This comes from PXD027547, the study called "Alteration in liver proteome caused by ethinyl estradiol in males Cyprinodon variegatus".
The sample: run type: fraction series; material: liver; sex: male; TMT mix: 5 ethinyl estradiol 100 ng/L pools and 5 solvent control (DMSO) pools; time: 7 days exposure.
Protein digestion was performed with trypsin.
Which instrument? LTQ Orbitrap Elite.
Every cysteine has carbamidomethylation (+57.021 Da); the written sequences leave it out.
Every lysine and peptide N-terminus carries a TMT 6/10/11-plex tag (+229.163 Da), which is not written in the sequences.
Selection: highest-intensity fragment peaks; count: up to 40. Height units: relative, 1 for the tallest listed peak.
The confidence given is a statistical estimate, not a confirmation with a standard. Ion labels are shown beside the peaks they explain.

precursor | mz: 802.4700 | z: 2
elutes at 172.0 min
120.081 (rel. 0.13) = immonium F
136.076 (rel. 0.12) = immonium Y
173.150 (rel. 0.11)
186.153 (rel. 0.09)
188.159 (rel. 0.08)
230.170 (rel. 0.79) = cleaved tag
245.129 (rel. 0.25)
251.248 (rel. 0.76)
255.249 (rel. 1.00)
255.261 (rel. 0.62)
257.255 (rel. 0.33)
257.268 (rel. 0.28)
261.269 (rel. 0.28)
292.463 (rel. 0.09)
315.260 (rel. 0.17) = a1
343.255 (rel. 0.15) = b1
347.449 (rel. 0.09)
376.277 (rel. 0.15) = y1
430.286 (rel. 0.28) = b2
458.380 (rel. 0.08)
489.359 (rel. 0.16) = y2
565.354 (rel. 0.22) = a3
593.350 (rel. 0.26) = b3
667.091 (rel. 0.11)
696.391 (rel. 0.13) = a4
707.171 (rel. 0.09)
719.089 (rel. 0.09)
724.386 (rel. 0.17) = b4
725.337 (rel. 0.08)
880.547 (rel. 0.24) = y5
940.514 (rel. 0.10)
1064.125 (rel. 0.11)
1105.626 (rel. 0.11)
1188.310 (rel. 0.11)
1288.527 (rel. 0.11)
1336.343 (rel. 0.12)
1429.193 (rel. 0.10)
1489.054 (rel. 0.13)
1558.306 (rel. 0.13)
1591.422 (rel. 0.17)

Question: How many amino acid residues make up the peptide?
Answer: The peptide is 9 residues long.

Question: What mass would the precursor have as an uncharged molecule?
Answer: First m/z − 1.00728, then × 2: 1602.925 Da.

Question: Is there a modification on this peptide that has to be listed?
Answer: No reportable modification.

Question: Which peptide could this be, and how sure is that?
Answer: LSYMPFFIK (99%)